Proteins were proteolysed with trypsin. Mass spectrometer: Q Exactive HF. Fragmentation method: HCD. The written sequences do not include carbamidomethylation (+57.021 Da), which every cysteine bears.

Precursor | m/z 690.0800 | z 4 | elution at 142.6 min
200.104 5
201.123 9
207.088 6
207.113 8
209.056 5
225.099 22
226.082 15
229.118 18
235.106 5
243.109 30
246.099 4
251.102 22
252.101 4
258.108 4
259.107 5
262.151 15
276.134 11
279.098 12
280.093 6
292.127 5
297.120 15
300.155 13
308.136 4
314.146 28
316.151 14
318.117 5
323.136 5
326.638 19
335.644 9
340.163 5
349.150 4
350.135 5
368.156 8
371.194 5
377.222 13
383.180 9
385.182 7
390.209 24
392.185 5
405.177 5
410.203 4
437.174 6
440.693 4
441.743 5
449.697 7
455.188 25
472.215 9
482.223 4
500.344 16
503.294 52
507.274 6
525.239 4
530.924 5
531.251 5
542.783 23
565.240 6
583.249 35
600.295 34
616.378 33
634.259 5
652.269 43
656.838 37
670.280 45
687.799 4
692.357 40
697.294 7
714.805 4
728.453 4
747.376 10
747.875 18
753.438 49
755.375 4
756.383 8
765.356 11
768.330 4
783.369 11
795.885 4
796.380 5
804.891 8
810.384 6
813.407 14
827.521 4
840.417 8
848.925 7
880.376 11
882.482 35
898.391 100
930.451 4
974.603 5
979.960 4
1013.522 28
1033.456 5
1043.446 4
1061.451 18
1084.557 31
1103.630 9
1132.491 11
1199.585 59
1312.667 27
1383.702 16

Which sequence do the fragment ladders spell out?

Precursor neutral mass is 2756.291 Da (m/z 690.0800, charge state 4+).

y ladder from the C-terminus, baseline water + proton = 19.018:
y2 262.151: +243.133 = possibly D + K, or R + S
y3 390.209: +128.058 = Q
y4 503.294: +113.085 = L/I
y5 616.378: +113.084 = L/I
y6 753.438: +137.060 = H
y7 882.482: +129.044 = E
y8 1013.522: +131.040 = M
y9 1084.557: +71.035 = A
y10 1199.585: +115.028 = D
y11 1312.667: +113.082 = L/I
y12 1383.702: +71.035 = A
Step from the final y ion to the whole peptide (MH+): 1373.60 = residues left unassigned

The b ions, taken from the N-terminus, build up from a proton (1.007):
b2 225.099: +224.092 = possibly H + S
b4 455.188: +230.089 = possibly E + T, or M + V
b5 583.249: +128.061 = Q
b6 670.280: +87.031 = S
b7 783.369: +113.089 = L/I
b8 898.391: +115.022 = D
b9 1061.451: +163.060 = Y
b10 1132.491: +71.040 = A

b 1132.491 plus y 1383.702 differs from the neutral mass plus two protons by 242.11 = possibly E + L/I, or N + Q

Result: {224.092}{230.089}QSLDYA{242.11}ALDAMEHLLQ{243.133}, incomplete where a mass is shown. L is written for L/I.

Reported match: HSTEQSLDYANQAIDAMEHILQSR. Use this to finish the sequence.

- HS: calculated 224.091, observed 224.092
- TE: calculated 230.090, observed 230.089
- NQ: calculated 242.102, observed 242.11
- SR: calculated 243.133, observed 243.133
The whole peptide comes to 2756.282 Da, against 2756.291 measured.

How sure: very strong, 99%
Ions assigned: 262.151: y2; 390.209: y3; 503.294: y4; 616.378: y5; 753.438: y6; 377.222: y6^2; 882.482: y7; 441.743: y7^2; 1013.522: y8; 1084.557: y9; 542.783: y9^2; 1199.585: y10; 600.295: y10^2; 1312.667: y11; 656.838: y11^2; 1383.702: y12; 692.357: y12^2; 756.383: y13^2; 813.407: y14^2; 848.925: y15^2; 930.451: y16^2; 225.099: b2; 455.188: b4; 583.249: b5; 292.127: b5^2; 670.280: b6; 335.644: b6^2; 783.369: b7; 392.185: b7^2; 898.391: b8; 449.697: b8^2; 1061.451: b9; 1132.491: b10; 687.799: b12^2; 747.376: y13-H2O^2; 747.875: y13-NH3^2; 804.891: y14-NH3^2; 840.417: y15-NH3^2; 207.088: b2-H2O; 308.136: b3-H2O; 437.174: b4-H2O; 565.240: b5-H2O; 652.269: b6-H2O; 326.638: b6-H2O^2; 765.356: b7-H2O; 383.180: b7-H2O^2; 880.376: b8-H2O; 440.693: b8-H2O^2; 1043.446: b9-H2O; 714.805: b13-NH3^2; 1033.456: a9; 200.104: int. QA; 201.123: int. SL; 207.113: int. YA-CO; 229.118: int. LD; 235.106: int. YA; 243.109: int. NQ; 251.102: int. DY-CO; 258.108: int. EQ; 279.098: int. DY; 300.155: int. AID; 314.146: int. ANQ; 316.151: int. SLD; 349.150: int. YAN; 350.135: int. DYA; 371.194: int. AIDA; 385.182: int. ANQA